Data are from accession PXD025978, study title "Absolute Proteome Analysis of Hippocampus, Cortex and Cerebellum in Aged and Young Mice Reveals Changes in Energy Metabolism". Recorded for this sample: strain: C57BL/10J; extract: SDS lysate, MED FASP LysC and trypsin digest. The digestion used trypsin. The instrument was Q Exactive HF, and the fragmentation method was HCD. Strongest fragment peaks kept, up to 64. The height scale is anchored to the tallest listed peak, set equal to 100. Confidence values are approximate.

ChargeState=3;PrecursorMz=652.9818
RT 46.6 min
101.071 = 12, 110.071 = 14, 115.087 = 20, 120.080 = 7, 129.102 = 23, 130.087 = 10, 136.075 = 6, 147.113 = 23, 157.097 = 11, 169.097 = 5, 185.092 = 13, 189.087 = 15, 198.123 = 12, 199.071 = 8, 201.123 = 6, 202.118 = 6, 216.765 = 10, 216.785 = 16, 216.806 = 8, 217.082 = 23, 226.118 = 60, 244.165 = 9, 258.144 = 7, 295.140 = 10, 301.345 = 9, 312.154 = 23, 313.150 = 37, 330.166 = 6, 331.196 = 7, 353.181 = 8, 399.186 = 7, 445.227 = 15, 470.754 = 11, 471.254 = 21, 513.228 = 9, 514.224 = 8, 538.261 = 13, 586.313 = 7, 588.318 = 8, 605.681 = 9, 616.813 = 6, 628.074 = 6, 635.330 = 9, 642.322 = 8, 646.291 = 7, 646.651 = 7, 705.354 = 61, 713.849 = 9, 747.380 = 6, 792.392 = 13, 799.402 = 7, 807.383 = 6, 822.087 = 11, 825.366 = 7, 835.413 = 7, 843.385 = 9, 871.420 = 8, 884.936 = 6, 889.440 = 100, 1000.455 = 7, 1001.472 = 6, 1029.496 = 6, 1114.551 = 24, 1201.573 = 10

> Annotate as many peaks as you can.
y1: 147.113
y2: 244.165
y3: 331.196
y6: 705.354
y6++: 353.181
y7: 792.392
y8: 889.440
y8++: 445.227
y10: 1114.551
y11: 1201.573
y13++: 713.849
b2: 217.082
b3: 330.166
b8: 843.385
y1-H2O: 129.102
y1-NH3: 130.087
y3-H2O++: 157.097
y8-H2O: 871.420
b2-H2O: 199.071
b3-H2O: 312.154
b4-H2O: 399.186
b5-H2O: 513.228
b8-H2O: 825.366
a2: 189.087
int. SP: 185.092
int. PQ-CO: 198.123
int. LS: 201.123
int. PQ: 226.118
int. PQS-H2O: 295.140
int. PQS: 313.150
int. PQSPQ: 538.261
Q immonium: 101.071
Y immonium: 136.075

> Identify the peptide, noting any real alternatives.
DTLSNPQSPQPSPYNSPK
Confidence: 99%
Not ruled out: -